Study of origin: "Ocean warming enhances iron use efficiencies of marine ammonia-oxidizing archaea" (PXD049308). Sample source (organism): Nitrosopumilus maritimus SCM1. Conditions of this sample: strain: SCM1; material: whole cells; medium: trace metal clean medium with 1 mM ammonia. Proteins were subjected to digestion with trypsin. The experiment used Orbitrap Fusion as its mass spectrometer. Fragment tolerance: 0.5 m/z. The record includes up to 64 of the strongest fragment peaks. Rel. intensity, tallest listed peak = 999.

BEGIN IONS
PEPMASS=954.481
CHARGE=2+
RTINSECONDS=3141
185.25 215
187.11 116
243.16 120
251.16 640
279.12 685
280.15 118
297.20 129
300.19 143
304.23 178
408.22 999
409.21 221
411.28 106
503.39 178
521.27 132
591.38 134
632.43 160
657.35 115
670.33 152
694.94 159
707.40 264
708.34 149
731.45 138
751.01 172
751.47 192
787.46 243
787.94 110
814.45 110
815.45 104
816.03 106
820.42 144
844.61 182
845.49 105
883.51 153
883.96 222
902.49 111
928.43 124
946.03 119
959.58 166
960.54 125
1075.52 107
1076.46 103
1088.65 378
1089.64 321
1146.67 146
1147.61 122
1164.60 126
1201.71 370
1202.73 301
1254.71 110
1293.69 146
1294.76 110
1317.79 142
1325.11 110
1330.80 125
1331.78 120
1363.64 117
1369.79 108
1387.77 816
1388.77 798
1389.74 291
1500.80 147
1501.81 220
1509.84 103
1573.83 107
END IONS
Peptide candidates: {"DYEIGEIEDLVEDLKK": "99%"}
Chemical formula: C84H134N18O32
Monoisotopic mass: 1906.9412 Da
Share of listed intensity explained: 60%
Backbone bonds with an ion: 11 of 15
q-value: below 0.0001
Organism: Nitrosopumilus maritimus
Neutral mass: 1906.947 Da
Order not fixed by the main ion series: D1-Y2, D13-K16
Labelled peaks:
ion	m/z
y4	503.39
y5	632.43
y6	731.45
y7	844.61
y8	959.58
y9	1088.65
y10	1201.71
y11	1330.80
y12	1387.77
y13	1500.80
y13²⁺	751.01
b2	279.12
b3	408.22
b4	521.27
b6	707.40
b7	820.42
y12-H2O	1369.79
a2	251.16
b3 13C	409.21
b6 13C	708.34
y7 13C	845.49
y8 13C	960.54
y9 13C	1089.64
y10 13C	1202.73
y11 13C	1331.78
y12 13C	1388.77